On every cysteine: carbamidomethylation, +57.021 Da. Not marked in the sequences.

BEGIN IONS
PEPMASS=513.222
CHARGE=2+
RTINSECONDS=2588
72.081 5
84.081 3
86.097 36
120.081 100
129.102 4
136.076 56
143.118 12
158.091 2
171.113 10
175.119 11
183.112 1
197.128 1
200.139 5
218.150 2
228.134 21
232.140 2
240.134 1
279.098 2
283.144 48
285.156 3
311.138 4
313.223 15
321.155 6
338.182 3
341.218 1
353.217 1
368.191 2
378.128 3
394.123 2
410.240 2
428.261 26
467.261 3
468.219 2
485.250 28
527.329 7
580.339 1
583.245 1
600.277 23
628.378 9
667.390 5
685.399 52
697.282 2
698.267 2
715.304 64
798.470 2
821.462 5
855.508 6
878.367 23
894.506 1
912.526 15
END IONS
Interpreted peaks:
175.119 y1 +R
338.182 y2 +Y
485.250 y3 +F
600.277 y4 +D
715.304 y5 +D
878.367 y6 +Y
311.138 b2 +FY
158.091 y1-NH3
321.155 y2-NH3
468.219 y3-NH3
583.245 y4-NH3
283.144 a2
279.098 int(YD)
378.128 int(DDF)
394.123 int(YDD)
120.081 immonium F
136.076 immonium Y
Suggested sequence: FYDDFYR - 0.99
Modified residues: none
Formula: C50H60N10O14
Calculated mass: 1024.4290 Da
Explained intensity: 59%
Source protein: Alpha-galactosidase (SMACR_05810, A0A8S8ZLT1)
Residues: 474-480
Measured neutral mass: 1024.429 Da
Order not fixed by the main ion series: none

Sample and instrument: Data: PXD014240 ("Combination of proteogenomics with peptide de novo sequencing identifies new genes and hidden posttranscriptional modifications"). In terms of species, the sample is from Sordaria macrospora. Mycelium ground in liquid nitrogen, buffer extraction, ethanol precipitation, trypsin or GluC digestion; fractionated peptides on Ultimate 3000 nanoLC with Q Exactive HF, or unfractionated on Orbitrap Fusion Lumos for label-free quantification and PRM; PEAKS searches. Sample conditions: strain: R19027 (wild type); genotype: wild type; genome: PRJNA391581; material: mycelium; time: 7 days; medium: BMM liquid medium; method: trypsin digestion, pH 8. Peptides were generated by digestion with trypsin.